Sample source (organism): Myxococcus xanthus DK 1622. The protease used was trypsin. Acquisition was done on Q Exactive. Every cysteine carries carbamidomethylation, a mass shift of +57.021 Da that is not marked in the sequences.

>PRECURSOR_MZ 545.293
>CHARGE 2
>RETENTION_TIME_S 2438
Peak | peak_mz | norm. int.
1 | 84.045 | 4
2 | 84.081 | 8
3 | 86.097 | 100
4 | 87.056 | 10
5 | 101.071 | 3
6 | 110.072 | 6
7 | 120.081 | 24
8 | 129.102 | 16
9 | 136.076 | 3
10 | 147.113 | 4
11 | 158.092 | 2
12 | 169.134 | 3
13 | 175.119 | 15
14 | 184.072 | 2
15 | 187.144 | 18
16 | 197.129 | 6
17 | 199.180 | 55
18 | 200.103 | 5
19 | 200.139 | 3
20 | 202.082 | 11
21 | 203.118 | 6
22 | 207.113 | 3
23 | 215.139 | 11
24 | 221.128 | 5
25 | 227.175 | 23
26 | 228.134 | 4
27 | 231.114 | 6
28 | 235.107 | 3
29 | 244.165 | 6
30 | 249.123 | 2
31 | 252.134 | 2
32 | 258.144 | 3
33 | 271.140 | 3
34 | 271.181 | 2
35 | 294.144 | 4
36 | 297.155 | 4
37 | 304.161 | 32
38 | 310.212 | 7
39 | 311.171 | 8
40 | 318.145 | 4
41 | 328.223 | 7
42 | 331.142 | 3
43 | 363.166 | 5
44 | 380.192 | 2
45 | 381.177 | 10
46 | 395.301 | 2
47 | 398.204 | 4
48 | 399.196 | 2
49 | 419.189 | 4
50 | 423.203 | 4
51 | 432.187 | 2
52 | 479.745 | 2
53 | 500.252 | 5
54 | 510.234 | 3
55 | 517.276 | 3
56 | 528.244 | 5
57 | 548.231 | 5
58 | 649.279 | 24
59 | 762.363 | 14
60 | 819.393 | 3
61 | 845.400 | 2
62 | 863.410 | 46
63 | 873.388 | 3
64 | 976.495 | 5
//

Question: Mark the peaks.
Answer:
m/z 175.119: y1
m/z 304.161: y2
m/z 419.189: y3
m/z 548.231: y4
m/z 649.279: y5
m/z 762.363: y6
m/z 863.410: y7
m/z 976.495: y8
m/z 227.175: b2
m/z 328.223: b3
m/z 158.092: y1-NH3
m/z 845.400: y7-H2O
m/z 423.203: y7-H2O 2+
m/z 479.745: y8-H2O 2+
m/z 310.212: b3-H2O
m/z 199.180: a2
m/z 187.144: internal LT-CO
m/z 197.129: internal LT-H2O
m/z 215.139: internal LT
m/z 84.045: Imm-E-H2O
m/z 86.097: Imm-L/I

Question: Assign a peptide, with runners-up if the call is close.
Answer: LLTLTEDER
Match confidence: 99%
Competing matches: -

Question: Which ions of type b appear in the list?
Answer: b2 and b3.

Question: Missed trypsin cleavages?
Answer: No missed sites.

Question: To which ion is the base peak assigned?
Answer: At m/z 86.097: Imm-L/I, corresponding to the immonium ion of leucine or isoleucine.